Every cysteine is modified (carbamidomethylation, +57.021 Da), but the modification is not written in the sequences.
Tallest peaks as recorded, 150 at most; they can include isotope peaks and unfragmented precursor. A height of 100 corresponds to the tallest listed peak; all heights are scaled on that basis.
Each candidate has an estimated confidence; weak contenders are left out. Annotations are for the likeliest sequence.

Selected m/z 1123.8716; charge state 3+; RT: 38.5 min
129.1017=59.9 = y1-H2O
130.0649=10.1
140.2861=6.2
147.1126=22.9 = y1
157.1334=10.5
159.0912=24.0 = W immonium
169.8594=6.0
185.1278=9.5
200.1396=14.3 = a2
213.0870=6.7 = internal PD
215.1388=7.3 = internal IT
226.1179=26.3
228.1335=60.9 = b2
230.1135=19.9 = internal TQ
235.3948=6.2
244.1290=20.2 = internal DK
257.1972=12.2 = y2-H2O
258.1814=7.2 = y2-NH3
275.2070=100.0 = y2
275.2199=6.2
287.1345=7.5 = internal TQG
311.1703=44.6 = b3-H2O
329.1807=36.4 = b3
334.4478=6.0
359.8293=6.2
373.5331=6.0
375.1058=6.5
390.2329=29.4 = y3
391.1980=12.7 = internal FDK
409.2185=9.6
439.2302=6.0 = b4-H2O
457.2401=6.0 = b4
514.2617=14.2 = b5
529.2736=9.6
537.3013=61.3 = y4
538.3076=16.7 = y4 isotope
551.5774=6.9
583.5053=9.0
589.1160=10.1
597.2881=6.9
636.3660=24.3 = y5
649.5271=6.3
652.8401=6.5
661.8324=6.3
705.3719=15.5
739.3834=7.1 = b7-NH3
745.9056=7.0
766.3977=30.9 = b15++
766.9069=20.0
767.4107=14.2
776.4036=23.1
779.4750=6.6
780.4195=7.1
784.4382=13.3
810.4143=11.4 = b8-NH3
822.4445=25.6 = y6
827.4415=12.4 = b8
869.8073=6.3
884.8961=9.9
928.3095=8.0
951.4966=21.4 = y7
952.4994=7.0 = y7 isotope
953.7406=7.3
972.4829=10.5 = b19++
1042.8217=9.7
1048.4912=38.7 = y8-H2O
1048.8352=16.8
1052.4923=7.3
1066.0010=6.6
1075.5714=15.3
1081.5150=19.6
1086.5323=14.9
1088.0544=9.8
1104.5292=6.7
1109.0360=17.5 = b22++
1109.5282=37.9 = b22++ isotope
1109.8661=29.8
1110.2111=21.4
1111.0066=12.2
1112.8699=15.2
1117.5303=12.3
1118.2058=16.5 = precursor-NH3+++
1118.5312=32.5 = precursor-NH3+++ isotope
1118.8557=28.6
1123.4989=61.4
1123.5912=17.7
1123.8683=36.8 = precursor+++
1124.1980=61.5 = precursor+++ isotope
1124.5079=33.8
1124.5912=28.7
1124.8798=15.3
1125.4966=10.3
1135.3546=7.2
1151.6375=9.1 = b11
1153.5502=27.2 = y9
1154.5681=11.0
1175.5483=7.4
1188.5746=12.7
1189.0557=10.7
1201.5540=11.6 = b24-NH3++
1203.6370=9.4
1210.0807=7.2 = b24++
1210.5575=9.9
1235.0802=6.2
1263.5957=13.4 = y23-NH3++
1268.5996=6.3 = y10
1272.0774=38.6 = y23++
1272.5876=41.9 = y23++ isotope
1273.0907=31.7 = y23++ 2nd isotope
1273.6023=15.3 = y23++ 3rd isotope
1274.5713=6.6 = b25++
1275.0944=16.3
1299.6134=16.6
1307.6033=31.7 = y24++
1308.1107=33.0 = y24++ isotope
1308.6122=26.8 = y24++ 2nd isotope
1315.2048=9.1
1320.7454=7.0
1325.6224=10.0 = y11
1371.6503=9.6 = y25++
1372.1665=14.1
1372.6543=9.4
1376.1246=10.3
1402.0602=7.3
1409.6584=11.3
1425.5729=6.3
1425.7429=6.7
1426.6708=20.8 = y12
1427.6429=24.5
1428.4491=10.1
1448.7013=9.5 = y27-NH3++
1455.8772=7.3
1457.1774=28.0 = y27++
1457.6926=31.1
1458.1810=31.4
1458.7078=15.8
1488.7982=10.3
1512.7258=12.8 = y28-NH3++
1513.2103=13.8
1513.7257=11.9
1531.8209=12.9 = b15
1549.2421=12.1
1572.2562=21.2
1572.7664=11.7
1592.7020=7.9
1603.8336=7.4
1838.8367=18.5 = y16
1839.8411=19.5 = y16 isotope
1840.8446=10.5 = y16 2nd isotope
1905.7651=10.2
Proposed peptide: [+43.0058]-AITQGNKAPARPAPDAPEDTGDSDEWVFDKK
Assignment confidence: 0.99
Runners-up: none found
Mods: carbamylation on the N-terminus; Elemental formula: C145H221N41O52; Intensity explained: 56%; Bonds covered: 20 of 30; Species: Homo sapiens; Neutral mass: 3368.593 Da

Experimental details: Sample: Homo sapiens. Conditions of this sample: clinical group: histologically normal; time: fetal; material: heart; extract: basic reversed-phase peptide fractionation; method: basic reversed-phase fractionation, LTQ Orbitrap Elite; fraction: 13. Digestion protease: trypsin. Fragmentation | HCD.